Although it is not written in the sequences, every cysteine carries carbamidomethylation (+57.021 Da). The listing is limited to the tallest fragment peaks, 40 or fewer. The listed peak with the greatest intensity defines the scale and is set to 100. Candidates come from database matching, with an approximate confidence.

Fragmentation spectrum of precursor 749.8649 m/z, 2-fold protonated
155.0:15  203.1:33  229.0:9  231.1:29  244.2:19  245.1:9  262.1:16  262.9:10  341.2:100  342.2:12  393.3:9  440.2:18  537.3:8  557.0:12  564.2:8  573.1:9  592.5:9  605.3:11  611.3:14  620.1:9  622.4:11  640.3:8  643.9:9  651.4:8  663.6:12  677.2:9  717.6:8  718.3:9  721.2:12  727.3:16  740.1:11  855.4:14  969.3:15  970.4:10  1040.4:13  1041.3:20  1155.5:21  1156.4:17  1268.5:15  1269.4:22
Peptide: VMLDANQDGDVPPK (secure)
Modified residues: none
Precursor mass error: +1.3 ppm
Share of listed intensity explained: 56%
Measured neutral mass: 1497.715 Da
Order taken from the database: V1-M2, D8-D10, P13-K14
Interpreted peaks:
155.0:15 [?]  203.1:33 [a2]  229.0:9 [?]  231.1:29 [b2]  244.2:19 [y2]  245.1:9 [?]  262.1:16 [?]  262.9:10 [?]  341.2:100 [y3]  342.2:12 [?]  393.3:9 [?]  440.2:18 [y4]  537.3:8 [y5-H2O]  557.0:12 [?]  564.2:8 [?]  573.1:9 [?]  592.5:9 [?]  605.3:11 [?]  611.3:14 [?]  620.1:9 [?]  622.4:11 [?]  640.3:8 [?]  643.9:9 [?]  651.4:8 [?]  663.6:12 [?]  677.2:9 [?]  717.6:8 [?]  718.3:9 [?]  721.2:12 [?]  727.3:16 [y7]  740.1:11 [?]  855.4:14 [y8]  969.3:15 [y9]  970.4:10 [y9 iso1]  1040.4:13 [y10]  1041.3:20 [b10-H2O]  1155.5:21 [y11]  1156.4:17 [y11 iso1]  1268.5:15 [y12]  1269.4:22 [?]

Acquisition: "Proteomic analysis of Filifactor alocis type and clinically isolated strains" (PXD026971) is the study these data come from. Derived from Filifactor alocis. Conditions of this sample: material: cells; medium: fastidious anaerobe agar; time: 3 days; extract: tryptic digest (PreOmics iST). Digestion: trypsin. Precursors were fragmented using HCD; instrument: Orbitrap Fusion. Fragment tolerance: 0.5 m/z.